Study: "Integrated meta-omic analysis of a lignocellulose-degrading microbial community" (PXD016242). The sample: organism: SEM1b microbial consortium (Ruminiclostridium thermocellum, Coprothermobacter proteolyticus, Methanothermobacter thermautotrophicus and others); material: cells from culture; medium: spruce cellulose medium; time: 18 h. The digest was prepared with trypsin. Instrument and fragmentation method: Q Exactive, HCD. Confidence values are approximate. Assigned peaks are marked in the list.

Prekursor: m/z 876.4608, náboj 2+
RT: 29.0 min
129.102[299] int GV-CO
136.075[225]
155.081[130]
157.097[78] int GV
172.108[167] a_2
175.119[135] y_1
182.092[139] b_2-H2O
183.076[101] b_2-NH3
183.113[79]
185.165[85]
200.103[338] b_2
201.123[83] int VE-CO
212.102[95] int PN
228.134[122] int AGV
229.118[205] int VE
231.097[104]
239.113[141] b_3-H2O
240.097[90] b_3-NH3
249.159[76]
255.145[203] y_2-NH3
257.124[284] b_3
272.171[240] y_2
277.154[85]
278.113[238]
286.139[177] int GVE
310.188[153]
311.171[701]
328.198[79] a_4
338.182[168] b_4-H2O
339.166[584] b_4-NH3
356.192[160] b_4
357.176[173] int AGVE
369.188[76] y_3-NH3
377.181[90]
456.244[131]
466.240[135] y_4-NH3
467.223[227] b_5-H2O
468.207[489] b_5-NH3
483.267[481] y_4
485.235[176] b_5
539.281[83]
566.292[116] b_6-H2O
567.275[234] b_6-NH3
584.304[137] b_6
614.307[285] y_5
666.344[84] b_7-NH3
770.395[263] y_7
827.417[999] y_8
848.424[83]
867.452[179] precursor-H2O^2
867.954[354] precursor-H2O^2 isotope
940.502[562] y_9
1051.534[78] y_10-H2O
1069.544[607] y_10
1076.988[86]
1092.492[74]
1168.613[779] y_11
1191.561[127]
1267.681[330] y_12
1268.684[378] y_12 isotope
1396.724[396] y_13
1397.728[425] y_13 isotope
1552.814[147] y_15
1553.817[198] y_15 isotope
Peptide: QAGVEVVELGGVMPNPR
Conf.: 0.99
Alternatives: n/a
PTMs: none
Elemental formula: C75H126N22O24S
Error: +2.0 ppm
Intensity explained: 83%
Bonds covered: 13 of 16
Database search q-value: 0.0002